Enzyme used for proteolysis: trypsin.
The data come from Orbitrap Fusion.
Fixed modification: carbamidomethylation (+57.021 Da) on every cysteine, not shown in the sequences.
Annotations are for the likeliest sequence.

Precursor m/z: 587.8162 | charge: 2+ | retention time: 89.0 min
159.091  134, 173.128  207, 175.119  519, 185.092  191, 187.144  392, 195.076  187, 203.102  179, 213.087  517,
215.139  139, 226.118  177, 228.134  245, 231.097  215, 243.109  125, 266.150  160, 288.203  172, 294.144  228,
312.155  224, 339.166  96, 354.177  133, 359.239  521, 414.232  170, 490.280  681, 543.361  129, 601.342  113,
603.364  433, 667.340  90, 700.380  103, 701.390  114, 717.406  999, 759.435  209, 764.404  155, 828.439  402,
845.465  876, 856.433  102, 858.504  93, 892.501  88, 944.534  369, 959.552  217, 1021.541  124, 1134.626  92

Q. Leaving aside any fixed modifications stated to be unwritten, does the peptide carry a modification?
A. No.

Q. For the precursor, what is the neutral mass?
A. A neutral mass of 1173.618 Da follows from (m/z − 1.00728) × 2.

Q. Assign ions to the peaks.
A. {"y1 +R": 175.119, "y2 +L": 288.203, "y3 +A": 359.239, "y4 +M": 490.280, "y5 +L": 603.364, "y6 +N": 717.406, "y7 +Q": 845.465, "y8 +V": 944.534, "b2 +ET": 231.097, "y6-NH3": 700.380, "y7-NH3": 828.439, "b2-H2O": 213.087, "b3-H2O": 312.155, "b6-H2O": 667.340, "a2": 203.102, "VQ internal": 228.134, "QN internal": 243.109}

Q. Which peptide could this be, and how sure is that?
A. ETVQNLMALR
Match probability: 99%
Likely also present: GTPQQIIEKYNQLAR, 3+, precursor 586.99. Ions: y5 601.342, y6 764.404, y7 892.501, y8 1021.541, y9 1134.626